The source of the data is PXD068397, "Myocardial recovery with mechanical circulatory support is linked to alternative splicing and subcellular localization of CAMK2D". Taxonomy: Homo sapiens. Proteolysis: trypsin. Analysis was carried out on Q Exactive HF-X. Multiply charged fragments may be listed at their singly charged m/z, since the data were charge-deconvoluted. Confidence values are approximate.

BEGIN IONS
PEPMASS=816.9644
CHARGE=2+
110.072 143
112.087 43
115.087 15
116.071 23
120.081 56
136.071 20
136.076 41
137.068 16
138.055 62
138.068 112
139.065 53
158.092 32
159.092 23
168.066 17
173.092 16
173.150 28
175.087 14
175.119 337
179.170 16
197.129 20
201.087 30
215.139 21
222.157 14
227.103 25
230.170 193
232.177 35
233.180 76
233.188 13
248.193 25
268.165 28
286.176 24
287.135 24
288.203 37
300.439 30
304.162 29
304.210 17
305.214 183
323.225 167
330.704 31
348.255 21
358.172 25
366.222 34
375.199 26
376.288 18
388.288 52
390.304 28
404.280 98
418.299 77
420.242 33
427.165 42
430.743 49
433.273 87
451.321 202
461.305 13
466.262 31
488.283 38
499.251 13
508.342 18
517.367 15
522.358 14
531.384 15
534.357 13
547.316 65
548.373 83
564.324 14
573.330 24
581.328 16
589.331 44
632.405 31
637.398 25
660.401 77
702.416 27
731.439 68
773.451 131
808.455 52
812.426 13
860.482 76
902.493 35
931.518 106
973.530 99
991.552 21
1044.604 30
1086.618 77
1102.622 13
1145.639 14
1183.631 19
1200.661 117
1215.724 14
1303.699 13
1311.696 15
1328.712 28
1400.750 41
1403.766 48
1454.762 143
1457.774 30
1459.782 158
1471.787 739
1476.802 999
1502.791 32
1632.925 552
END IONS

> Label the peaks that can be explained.
y1	175.119
y2	304.162
y3	375.199
y4	488.283
y5	589.331
y6	702.416
y7	773.451
y8	902.493
y9	973.530
y10	1086.618
y11	1200.661
b1	433.273
b2	547.316
b3	660.401
b4	731.439
b5	860.482
b6	931.518
b7	1044.604
y1-NH3	158.092
y2-NH3	287.135
y3-NH3	358.172
y11-NH3	1183.631
a3	632.405
parent-NH3++	808.455
parent	1632.925
int AIT-H2O	268.165
int AIT	286.176
imm(R-NH3)	112.087
cleaved tag	305.214

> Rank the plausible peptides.
(+304.21)-QNLAEAITLAER
Confidence: secure, 99%

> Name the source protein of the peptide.
Golgin subfamily A member 5 (GOLGA5, Q8TBA6), residues 387 to 398.

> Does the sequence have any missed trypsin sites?
None were missed.

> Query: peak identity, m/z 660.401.
m/z 660.401 = b3; the first 3 residues (QNL), charge 1+.